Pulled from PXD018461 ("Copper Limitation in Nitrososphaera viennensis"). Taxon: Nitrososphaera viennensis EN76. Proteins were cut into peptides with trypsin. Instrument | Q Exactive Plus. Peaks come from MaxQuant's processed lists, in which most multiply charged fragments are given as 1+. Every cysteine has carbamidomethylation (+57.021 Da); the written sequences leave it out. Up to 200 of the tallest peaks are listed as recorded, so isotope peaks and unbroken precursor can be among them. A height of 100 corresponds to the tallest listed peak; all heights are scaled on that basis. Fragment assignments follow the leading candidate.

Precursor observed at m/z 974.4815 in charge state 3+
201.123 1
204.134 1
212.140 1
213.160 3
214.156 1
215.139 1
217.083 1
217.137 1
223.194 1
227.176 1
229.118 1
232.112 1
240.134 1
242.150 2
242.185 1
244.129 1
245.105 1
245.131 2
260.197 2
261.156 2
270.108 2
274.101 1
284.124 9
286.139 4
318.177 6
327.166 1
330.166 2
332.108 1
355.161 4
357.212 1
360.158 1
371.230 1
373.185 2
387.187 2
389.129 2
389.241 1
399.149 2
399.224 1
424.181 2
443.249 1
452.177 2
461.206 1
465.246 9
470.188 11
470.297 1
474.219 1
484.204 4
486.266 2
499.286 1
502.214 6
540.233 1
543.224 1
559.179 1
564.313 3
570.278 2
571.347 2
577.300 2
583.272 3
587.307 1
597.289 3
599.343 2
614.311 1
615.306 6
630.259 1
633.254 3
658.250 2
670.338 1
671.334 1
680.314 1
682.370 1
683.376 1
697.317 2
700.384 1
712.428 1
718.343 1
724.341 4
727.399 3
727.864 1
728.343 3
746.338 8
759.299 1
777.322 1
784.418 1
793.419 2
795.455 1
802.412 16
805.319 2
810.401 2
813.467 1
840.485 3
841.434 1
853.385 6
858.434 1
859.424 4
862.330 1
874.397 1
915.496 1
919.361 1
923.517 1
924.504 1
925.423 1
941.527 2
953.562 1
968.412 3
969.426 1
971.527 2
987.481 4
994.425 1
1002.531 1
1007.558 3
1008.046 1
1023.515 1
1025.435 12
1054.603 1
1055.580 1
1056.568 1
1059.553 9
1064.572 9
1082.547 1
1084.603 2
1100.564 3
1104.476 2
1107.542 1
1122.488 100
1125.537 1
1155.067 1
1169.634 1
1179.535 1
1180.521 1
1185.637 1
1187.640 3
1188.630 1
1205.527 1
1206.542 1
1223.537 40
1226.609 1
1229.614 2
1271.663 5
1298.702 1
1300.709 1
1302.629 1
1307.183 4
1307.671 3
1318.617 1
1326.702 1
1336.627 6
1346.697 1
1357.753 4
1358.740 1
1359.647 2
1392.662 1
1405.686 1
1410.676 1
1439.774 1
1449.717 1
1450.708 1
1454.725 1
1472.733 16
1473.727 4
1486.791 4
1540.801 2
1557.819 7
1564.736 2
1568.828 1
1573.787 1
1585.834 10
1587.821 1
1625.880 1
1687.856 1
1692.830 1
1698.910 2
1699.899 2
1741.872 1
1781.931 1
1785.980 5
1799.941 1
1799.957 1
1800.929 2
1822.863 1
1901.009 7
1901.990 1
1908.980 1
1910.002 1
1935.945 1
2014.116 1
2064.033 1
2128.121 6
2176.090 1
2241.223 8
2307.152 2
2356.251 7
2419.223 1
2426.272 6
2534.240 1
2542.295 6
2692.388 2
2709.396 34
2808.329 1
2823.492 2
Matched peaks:
y11	1122.488
y12	1223.537
b13	1472.733
y10	1025.435
y5	465.246
b7	746.338
y13	1336.627
b5	502.214
y4	318.177
y8	853.385
b6	615.306
b3	286.139
b8	859.424
b9	987.481
b13 13C	1473.727
y7	724.341
b5-H2O	484.204
y9	968.412
y6	564.313
b6-H2O	597.289
b10	1100.564
int. PGDECV	658.250
int. PGDE	399.149
y21	2307.152
b15	1698.910
b25(2+)	1359.647
b14(2+)	793.419
y11-H2O	1104.476
y15	1564.736
int. IQ	242.150
y3	261.156
int. PGD	270.108
b4	387.187
int. TDL	330.166
b11	1229.614
int. GDTD	389.129
int. LM	245.131
y20	2176.090
b15-NH3(2+)	841.434
b16-H2O	1781.931
int. DL	229.118
int. PGDEC	559.179
a6	587.307
int. DT	217.083
int. GDT	274.101
int. TDLM	461.206
int. KDLI	470.297
int. IEK	371.230
b13-H2O(2+)	727.864
y2	204.134
int. IT	215.139
int. KDL	357.212
int. DL-CO	201.123
int. IQ-CO	214.156
a7	718.343
b16	1799.941
y26	2808.329
int. DLM	360.158
y12-H2O	1205.527
int. LM-CO	217.137
int. DTD	332.108
a5	474.219
b23(2+)	1302.629
y3-NH3	244.129
b13-H2O	1454.725
int. DLIT	443.249
b10-H2O	1082.547
int. QIEK	499.286
y16	1692.830
y13-H2O	1318.617
y14	1449.717
int. LI	227.176
Interpretation: LGDTDLMIQIEKDLITPGDECVFGGGK (very strong, 99%)
PTMs: only the fixed ones
Chemical formula: C126H205N31O44S2
Error: +1.0 ppm
Explained intensity: 51%
Bond coverage: 24 of 26
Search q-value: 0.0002
Species: Nitrososphaera viennensis
Precursor neutral mass: 2920.423 Da
Order not shown by the fragments: G2-D3, G26-K27